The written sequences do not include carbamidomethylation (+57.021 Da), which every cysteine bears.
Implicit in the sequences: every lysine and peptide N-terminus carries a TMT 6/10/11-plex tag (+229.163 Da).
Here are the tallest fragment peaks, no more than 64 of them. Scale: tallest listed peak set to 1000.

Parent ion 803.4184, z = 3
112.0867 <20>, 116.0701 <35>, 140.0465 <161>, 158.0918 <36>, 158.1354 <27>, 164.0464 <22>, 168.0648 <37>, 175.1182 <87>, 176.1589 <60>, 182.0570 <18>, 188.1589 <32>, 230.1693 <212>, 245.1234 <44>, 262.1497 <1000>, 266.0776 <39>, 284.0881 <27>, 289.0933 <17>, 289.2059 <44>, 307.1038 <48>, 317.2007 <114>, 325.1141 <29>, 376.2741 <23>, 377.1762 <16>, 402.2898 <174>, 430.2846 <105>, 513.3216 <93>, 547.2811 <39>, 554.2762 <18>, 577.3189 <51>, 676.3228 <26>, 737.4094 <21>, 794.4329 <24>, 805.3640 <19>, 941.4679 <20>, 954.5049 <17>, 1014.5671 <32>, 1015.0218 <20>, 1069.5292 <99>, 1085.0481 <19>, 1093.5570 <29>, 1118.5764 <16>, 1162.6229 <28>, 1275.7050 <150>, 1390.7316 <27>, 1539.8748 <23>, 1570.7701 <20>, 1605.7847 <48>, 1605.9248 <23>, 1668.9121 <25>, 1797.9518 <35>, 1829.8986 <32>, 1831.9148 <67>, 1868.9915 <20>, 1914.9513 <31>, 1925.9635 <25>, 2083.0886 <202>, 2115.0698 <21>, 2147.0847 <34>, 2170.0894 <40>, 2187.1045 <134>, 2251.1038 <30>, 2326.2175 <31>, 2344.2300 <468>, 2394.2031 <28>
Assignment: SIM[Oxidation]PSQEDIKEEAVDSR (confidence 99%)
PTMs: oxidation on M3
Molecular formula: C95[13C]8H172N24[15N]2O37S
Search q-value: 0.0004
Protein's organism: Nematostella vectensis
Stretches of unproven order: P4-E7, A13-V14
Fragment ions: 175.1182 [y1]; 262.1497 [y2]; 377.1762 [y3]; 547.2811 [y5]; 676.3228 [y6]; 805.3640 [y7]; 1162.6229 [y8]; 1275.7050 [y9]; 1390.7316 [y10]; 1831.9148 [y14]; 317.2007 [b1]; 430.2846 [b2]; 577.3189 [b3]; 2147.0847 [b15]; 158.0918 [y1-NH3]; 245.1234 [y2-NH3]; 1914.9513 [y15-CH4SO]; 513.3216 [b3-CH4SO]; 954.5049 [b7-CH4SO]; 1069.5292 [b8-CH4SO]; 1539.8748 [b10-CH4SO]; 1668.9121 [b11-CH4SO]; 1797.9518 [b12-CH4SO]; 1868.9915 [b13-CH4SO]; 2083.0886 [b15-CH4SO]; 289.2059 [a1]; 402.2898 [a2]; 112.0867 [immonium R-NH3]; 230.1693 [whole tag]

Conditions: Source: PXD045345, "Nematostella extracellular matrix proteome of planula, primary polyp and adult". Sample origin: Nematostella vectensis. Sample conditions: material: decellularized mesoglea (extracellular matrix). Digestion enzyme: trypsin. MS used: Q Exactive.